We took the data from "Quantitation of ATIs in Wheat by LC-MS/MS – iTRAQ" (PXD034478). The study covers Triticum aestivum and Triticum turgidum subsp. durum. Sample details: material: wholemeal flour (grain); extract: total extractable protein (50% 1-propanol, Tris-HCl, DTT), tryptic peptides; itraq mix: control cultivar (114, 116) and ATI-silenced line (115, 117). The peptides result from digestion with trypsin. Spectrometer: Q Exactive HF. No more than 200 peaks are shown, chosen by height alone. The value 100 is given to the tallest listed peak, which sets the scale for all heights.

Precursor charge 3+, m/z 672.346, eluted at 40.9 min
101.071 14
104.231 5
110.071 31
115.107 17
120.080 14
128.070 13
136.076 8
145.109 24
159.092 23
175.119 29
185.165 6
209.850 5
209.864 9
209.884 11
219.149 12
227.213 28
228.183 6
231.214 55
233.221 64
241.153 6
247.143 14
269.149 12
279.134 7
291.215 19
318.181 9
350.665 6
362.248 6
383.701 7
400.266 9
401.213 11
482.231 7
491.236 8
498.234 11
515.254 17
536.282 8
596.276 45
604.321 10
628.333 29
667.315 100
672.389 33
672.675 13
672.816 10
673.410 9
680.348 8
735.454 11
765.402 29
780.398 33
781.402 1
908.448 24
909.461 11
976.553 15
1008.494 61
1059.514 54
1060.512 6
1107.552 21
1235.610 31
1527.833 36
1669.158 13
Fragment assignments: {"175.119": "y1", "401.213": "y3", "515.254": "y4", "628.333": "y5", "765.402": "y6", "1008.494": "y8", "1107.552": "y9", "1235.610": "y10", "482.231": "b3", "596.276": "b4", "667.315": "b5", "780.398": "b6", "908.448": "b7", "498.234": "y4-NH3", "101.071": "immonium Q", "110.071": "immonium H", "136.076": "immonium Y", "159.092": "immonium W", "145.109": "intact tag", "115.107": "tag reporter", "781.402": "b6 isotope"}
Ranking:
#1 (itraq4)-SSYNAIQVGWHINPER	99%
Mods: an iTRAQ 4-plex tag on the N-terminus; Formula: C87[13C]3H135N26[15N]O26; Calculated mass: 2014.0143 Da; Intensity explained: 50%; Bonds covered: 11 of 15